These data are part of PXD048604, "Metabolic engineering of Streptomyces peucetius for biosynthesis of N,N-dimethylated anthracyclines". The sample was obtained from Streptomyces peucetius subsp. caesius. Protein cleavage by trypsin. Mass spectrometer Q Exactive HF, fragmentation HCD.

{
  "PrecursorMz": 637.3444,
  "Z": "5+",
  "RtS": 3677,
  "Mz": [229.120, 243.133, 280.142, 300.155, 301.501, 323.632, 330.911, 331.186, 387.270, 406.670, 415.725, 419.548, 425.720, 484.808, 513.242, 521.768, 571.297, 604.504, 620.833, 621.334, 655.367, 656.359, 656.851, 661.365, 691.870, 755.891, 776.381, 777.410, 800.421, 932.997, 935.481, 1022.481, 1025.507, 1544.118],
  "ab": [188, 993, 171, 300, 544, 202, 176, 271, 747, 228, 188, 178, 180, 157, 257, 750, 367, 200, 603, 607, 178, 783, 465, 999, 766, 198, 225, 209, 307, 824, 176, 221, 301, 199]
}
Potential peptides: {"IELGEIEAALAAHPSVAQAAVVPDRDGDIVR": 0.90}
Explained intensity: 62%
Order not fixed by the main ion series: I1-E2, L3-I6, A8-H13, P14-A17, P23-D24, R25-D28, I29-R31
Peaks accounted for: 243.133 b2; 932.997 y18^2; 656.359 y12^2; 691.870 y13^2; 521.768 y9^2; 387.270 y3; 621.334 y11^2 isotope; 620.833 y11^2; 571.297 y10^2; 800.421 y24^3; 1025.507 y9-NH3; 300.155 internal ELG; 755.891 y14^2; 415.725 y7^2; 229.120 internal DI; 655.367 b6